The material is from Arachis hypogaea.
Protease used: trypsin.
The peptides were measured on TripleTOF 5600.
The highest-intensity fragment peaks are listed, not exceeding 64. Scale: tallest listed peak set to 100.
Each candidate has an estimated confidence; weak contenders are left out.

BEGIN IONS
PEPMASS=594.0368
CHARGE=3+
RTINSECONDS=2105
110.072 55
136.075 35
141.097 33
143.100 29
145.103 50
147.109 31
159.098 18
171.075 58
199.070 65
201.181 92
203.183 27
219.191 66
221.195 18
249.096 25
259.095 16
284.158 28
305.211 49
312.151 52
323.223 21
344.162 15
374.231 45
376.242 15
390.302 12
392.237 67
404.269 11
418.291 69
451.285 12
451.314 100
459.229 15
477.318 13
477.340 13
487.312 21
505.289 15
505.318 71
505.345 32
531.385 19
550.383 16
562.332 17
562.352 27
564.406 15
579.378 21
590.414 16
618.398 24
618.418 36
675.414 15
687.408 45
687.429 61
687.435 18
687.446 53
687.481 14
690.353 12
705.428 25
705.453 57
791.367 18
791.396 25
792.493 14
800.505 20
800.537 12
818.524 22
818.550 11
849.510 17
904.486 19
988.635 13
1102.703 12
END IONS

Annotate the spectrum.
y1: 451.314
y2: 579.378
y4: 792.493
y5: 849.510
b1: 392.237
b3: 618.418
b4: 705.453
b5: 818.524
b7: 988.635
y2-NH3: 562.352
b2-H2O: 487.312
b4-H2O: 687.435
b5-H2O: 800.505
a2: 477.340
a3: 590.414
cleaved tag: 305.211

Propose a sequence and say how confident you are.
(itraq8)-SIISLIGNVQK(itraq8) (0.99)

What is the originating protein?
aspartate kinase (Ahy_A06g029498, A0A445CTJ3), residues 487 to 497 (other genes whose proteins hold it: 3).

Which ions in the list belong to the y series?
y1, y2, y4 and y5.

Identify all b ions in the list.
b1, b3, b4, b5 and b7.

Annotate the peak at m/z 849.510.
The identity of the m/z 849.510 peak is y5: the last 5 residues (GNVQK), charge 1+.